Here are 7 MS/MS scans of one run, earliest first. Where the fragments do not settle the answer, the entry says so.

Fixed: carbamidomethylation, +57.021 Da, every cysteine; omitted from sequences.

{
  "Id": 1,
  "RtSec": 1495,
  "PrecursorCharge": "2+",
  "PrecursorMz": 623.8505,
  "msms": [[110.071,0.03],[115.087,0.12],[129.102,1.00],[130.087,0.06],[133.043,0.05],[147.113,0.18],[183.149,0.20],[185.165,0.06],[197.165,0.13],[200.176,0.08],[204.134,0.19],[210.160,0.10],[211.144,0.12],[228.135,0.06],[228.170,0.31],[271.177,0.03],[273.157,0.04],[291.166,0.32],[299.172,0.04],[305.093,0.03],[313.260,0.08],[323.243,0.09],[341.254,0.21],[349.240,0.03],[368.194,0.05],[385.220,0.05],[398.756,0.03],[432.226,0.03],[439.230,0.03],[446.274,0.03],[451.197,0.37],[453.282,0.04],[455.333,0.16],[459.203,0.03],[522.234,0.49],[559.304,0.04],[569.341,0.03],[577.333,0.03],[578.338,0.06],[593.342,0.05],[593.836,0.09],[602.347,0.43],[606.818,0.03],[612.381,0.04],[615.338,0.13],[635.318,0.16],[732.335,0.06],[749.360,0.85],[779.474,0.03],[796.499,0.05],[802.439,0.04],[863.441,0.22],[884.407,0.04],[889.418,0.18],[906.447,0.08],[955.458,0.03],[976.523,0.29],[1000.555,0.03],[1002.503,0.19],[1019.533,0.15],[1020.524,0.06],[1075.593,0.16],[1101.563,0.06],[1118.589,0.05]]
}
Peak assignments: y1 +K at 147.11; y2 +G at 204.13; y3 +S at 291.17; y4 +C at 451.20; y5 +A at 522.23; y6 +I at 635.32; y7 +N at 749.36; y8 +R(cit) at 906.45; y9 +I at 1019.53; y10 +V at 1118.59; b2 +KV at 228.17; b3 +I at 341.25; b5 +R(cit)N at 612.38; b7 +IA at 796.50; b7^2 at 398.76; y1-H2O at 129.10; y1-NH3 at 130.09; y3-H2O at 273.16; y7-NH3 at 732.34; y8-NH3 at 889.42; y9-NH3 at 1002.50; y10-NH3 at 1101.56; b2-H2O at 210.16; b2-NH3 at 211.14; b3-H2O at 323.24; b7-NH3 at 779.47; a2 at 200.18; a3 at 313.26; precursor-NH3^2 at 615.34; int NI at 228.14; int IR(cit) at 271.18; int NIA at 299.17; int CSG at 305.09; int IR(cit)N at 385.22; int NIAC at 459.20; C(cam) immonium at 133.04
Rank 1: KVIR(cit)NIACSGK
Match confidence: 95%
Mods: citrullination on R4
Chemical formula: C52H95N17O16S
Monoisotopic mass: 1245.6863 Da
Precursor error: +0.1 ppm
Protein: Glycogen phosphorylase, brain form (PYGB, P11216)
Residues the ladder does not order: none

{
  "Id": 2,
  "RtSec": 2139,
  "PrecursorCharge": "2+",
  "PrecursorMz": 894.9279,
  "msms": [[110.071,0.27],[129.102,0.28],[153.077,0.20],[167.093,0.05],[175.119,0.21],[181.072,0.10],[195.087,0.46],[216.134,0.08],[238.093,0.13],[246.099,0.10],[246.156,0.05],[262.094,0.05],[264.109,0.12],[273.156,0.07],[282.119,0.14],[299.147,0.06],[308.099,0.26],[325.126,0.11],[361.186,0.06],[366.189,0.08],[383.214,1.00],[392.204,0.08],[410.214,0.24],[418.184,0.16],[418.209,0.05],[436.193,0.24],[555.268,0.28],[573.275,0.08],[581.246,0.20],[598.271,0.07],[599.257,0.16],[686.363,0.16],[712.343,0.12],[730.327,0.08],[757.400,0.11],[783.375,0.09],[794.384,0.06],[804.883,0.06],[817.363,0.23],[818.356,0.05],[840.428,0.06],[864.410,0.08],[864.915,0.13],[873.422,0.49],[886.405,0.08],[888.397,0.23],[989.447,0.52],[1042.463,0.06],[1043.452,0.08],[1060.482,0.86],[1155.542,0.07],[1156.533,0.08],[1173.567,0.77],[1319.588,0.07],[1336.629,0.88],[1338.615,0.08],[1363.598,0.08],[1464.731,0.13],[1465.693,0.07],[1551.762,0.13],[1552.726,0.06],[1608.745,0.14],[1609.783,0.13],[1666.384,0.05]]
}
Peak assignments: y1 +R at 175.12; y2 +A at 246.16; y3 +H at 383.21; y6 +TMD at 730.33; y7 +S at 817.36; y8 +A at 888.40; y9 +T at 989.45; y10 +A at 1060.48; y11 +L at 1173.57; y12 +Y at 1336.63; y13 +K at 1464.73; y14 +S at 1551.76; b1 +(carb)-H at 181.07; b2 +G at 238.09; b3 +S at 325.13; y3-NH3 at 366.19; y10-H2O at 1042.46; y10-NH3 at 1043.45; y11-NH3 at 1156.53; b4-NH3 at 436.19; b5-H2O at 598.27; b5-NH3 at 599.26; b6-NH3 at 712.34; b7-NH3 at 783.38; a1 at 153.08; precursor-NH3^2 at 886.41; int SK at 216.13; int GSK at 273.16; H immonium at 110.07
Rank 1: (carb)-HGSKYLATASTMDHAR
Match confidence: 99%
Mods: carbamylation on the N-terminus
Chemical formula: C74H117N25O25S
Monoisotopic mass: 1787.8373 Da
Precursor error: +2.2 ppm
Protein: Myelin basic protein (MBP, P02686)
Residues the ladder does not order: T11-D13

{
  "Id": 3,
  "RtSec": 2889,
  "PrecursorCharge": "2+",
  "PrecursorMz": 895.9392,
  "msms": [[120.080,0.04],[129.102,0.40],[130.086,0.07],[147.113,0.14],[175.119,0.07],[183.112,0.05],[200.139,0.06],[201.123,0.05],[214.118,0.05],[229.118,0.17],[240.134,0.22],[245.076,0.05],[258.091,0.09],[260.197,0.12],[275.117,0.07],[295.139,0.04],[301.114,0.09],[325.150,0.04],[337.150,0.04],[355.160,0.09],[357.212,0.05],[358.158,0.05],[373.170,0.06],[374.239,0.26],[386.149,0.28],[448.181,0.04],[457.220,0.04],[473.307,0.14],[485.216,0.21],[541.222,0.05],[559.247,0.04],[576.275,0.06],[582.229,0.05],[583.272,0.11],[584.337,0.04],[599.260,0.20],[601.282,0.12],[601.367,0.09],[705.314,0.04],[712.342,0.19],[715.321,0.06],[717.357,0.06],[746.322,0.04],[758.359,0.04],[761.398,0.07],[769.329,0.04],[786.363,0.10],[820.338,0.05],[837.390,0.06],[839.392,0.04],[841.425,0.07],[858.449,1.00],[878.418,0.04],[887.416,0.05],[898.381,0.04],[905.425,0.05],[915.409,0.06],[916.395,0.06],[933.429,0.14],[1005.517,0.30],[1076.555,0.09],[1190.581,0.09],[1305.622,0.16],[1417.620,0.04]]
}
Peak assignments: y1 +K at 147.11; y2 +I at 260.20; y3 +N at 374.24; y4 +V at 473.31; y5 +Q at 601.37; y6 +C at 761.40; y7 +P at 858.45; y8 +F at 1005.52; y9 +A at 1076.56; y11 +N(deam)N at 1305.62; y12^2 +K at 717.36; y14^2 +DE at 839.39; b2 +LD at 229.12; b3 +E at 358.16; b5 +KN(deam) at 601.28; b6 +N at 715.32; b7 +A at 786.36; b8 +F at 933.43; y1-H2O at 129.10; y1-NH3 at 130.09; y3-NH3 at 357.21; y5-NH3 at 584.34; y7-NH3 at 841.43; b5-H2O at 583.27; b7-NH3 at 769.33; b8-NH3 at 916.40; a2 at 201.12; int VN at 214.12; int DE at 245.08; int PC at 258.09; int N(deam)NA at 301.11; int DEK-H2O at 355.16; int DEK at 373.17; int PCQ at 386.15; int N(deam)NAF at 448.18; int PCQV at 485.22; int PCQVN at 599.26; int PCQVNI at 712.34; F immonium at 120.08
Rank 1: LDEKN(deam)NAFPCQVNIK
Match confidence: 99%
Mods: deamidation on N5
Chemical formula: C77H123N21O26S
Monoisotopic mass: 1789.8669 Da
Precursor error: -1.7 ppm
Protein: Anillin (ANLN, Q9NQW6)
Residues the ladder does not order: none

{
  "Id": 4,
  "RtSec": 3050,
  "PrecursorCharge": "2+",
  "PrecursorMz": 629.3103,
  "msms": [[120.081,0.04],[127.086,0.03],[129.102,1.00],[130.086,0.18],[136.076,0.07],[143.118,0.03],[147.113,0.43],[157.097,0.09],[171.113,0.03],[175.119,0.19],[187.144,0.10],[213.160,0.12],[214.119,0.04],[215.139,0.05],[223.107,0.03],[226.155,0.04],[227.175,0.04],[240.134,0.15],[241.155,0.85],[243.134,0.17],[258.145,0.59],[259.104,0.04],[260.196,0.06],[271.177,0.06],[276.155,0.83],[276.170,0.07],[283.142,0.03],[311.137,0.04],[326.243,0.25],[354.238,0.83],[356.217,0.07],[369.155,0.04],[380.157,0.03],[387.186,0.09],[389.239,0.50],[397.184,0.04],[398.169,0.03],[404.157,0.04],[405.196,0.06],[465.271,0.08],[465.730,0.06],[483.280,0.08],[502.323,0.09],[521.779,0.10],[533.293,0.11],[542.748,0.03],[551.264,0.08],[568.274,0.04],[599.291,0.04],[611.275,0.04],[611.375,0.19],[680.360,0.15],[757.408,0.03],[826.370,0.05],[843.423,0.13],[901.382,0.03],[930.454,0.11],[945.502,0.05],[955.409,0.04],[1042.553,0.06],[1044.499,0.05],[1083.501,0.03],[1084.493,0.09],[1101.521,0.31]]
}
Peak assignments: y1 +K at 147.11; y2 +E at 276.16; y3 +E at 405.20; y4 +K at 533.29; y5 +F at 680.36; y6 +Y at 843.42; y7 +S at 930.45; y7^2 at 465.73; y8 +N at 1044.50; y9 +G at 1101.52; y9^2 at 551.26; b1 +(carb)-I at 157.10; b2 +G at 214.12; y1-NH3 at 130.09; y2-H2O at 258.15; y3-H2O at 387.19; y9-H2O at 1083.50; y9-NH3 at 1084.49; y9-NH3^2 at 542.75; b3-NH3 at 311.14; b4-H2O at 397.18; b4-NH3 at 398.17; a1 at 129.10; int GNS at 259.10; int FK at 276.17; int YFKE at 568.27; F immonium at 120.08; Y immonium at 136.08
Rank 1: (carb)-IGNSYFKEEK
Match confidence: 99%
Mods: carbamylation on the N-terminus
Chemical formula: C56H84N14O19
Monoisotopic mass: 1256.6037 Da
Precursor error: +1.9 ppm
Protein: Stress-induced-phosphoprotein 1 (STIP1, P31948)
Residues the ladder does not order: none

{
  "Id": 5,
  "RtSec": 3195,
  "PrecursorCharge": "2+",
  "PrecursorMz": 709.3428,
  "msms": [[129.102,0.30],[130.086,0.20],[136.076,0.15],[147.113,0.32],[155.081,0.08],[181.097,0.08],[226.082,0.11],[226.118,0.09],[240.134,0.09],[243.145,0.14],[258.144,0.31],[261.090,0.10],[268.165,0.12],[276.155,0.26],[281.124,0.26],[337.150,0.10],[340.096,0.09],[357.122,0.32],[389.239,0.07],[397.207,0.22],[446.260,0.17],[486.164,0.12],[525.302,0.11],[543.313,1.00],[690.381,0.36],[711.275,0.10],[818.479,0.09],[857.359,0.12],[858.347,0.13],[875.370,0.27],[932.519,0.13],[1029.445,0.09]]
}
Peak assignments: y1 +K at 147.11; y2 +E at 276.16; y3 +L at 389.24; y4 +G at 446.26; y5 +P at 543.31; y6 +F at 690.38; y7 +K at 818.48; y8 +N at 932.52; b2 +(pyro)-QN at 226.08; b3 +M at 357.12; b4 +E at 486.16; b7 +NKF at 875.37; b9 +PG at 1029.45; y1-H2O at 129.10; y1-NH3 at 130.09; y2-H2O at 258.14; y5-H2O at 525.30; b3-NH3 at 340.10; b6-NH3 at 711.28; b7-H2O at 857.36; b7-NH3 at 858.35; int PG at 155.08; int NK at 243.15; int ME at 261.09; int PGL at 268.17; int PGLE at 397.21
Rank 1: (pyro)-QNMENKFPGLEK
Match confidence: 99%
Mods: cyclisation to pyroglutamate on the N-terminus
Chemical formula: C62H96N16O20S
Monoisotopic mass: 1416.6708 Da
Precursor error: +0.2 ppm
Protein: Inositol polyphosphate 1-phosphatase (INPP1, P49441)
Residues the ladder does not order: Q1-N2

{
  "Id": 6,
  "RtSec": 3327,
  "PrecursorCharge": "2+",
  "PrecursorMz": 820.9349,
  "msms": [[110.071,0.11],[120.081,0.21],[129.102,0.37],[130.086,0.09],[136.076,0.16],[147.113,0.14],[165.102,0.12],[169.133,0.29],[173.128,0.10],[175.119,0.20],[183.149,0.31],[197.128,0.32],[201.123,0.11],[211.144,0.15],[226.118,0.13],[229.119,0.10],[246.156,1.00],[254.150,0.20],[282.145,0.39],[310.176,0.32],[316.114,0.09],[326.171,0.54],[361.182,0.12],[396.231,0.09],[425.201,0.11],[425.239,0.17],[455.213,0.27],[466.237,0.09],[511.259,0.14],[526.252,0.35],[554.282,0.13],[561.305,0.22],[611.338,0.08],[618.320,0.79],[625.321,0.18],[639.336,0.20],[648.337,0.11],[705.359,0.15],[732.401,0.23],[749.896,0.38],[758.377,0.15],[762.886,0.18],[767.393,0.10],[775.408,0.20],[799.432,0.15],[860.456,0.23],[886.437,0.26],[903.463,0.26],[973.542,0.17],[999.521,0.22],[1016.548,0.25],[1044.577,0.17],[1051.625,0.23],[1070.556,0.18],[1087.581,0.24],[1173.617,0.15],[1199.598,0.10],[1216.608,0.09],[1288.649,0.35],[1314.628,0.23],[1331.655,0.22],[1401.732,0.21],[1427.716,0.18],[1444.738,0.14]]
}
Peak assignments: y1 +R at 175.12; y2 +A at 246.16; y3 +D at 361.18; y6 +GTV at 618.32; y7 +R(cit) at 775.41; y8 +Q at 903.46; y9 +L at 1016.55; y10 +A at 1087.58; y12 +DE at 1331.66; y13 +L at 1444.74; b2 +VP at 197.13; b4 +LD at 425.24; b5 +E at 554.28; b6 +A at 625.32; y7-NH3 at 758.38; y8-NH3 at 886.44; y9-NH3 at 999.52; y10-NH3 at 1070.56; y11-NH3 at 1199.60; y12-NH3 at 1314.63; y13-NH3 at 1427.72; y14-NH3^2 at 762.89; a2 at 169.13; int TV-CO at 173.13; int PL-CO at 183.15; int TV at 201.12; int PL at 211.14; int LD at 229.12; int DEA at 316.11; int PLD at 326.17; int PLDE at 455.21; int PLDEA at 526.25; int PLDEAL at 639.34
Rank 1: VPLDEALQR(cit)GTVDAR
Match confidence: 99%
Mods: citrullination on R9
Chemical formula: C69H117N21O25
Monoisotopic mass: 1639.8529 Da
Precursor error: +1.4 ppm
Protein: Plectin (PLEC, Q15149)
Residues the ladder does not order: V1-P2, G10-V12

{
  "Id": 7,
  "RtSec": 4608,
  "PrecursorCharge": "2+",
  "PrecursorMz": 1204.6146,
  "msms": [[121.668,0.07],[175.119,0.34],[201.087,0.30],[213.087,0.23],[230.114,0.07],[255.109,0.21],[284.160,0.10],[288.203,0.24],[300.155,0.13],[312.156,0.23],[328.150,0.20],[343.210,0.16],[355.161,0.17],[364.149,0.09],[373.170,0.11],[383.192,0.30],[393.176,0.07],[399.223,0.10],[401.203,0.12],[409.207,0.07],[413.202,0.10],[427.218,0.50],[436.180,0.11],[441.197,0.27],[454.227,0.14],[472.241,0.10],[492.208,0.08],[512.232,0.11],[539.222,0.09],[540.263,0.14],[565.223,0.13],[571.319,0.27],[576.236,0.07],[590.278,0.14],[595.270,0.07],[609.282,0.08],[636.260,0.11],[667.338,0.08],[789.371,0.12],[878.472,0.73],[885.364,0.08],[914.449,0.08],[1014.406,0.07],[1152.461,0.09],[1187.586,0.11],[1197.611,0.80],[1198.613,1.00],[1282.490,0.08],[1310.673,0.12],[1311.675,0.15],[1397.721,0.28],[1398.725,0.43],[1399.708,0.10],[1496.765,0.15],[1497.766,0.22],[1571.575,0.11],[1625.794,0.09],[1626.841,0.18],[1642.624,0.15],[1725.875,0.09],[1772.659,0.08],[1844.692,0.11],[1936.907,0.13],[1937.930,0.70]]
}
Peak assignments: y1 +R at 175.12; y3 +AP at 343.21; y5 +VE at 571.32; y8 +EVD at 914.45; y11 +PSV at 1197.61; y13 +SL at 1397.72; b2 +AE at 201.09; b3 +V at 300.16; b4 +T at 401.20; b5 +A at 472.24; b4-H2O at 383.19; b5-H2O at 454.23; int PSV at 284.16; int PDV at 312.16; int PSVE at 413.20; int PDVE at 441.20; int PDVEV at 540.26; y11 13C at 1198.61; y13 13C at 1398.73
Rank 1: AEVTAPDVEVSLPSVEVDVEAPR
Match confidence: 70%
Close rivals: AEVTAPDVEVSLPSVEVDVQ(deam)APR, probability 20%
Different peptides fit this precursor.

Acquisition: The sample analysed here came from Homo sapiens. Sample details: clinical group: histologically normal; time: adult; material: spinal cord; extract: basic reversed-phase peptide fractionation; method: basic reversed-phase fractionation, LTQ Orbitrap Elite; fraction: 04. Proteolysis: trypsin. Peptide fragmentation: HCD.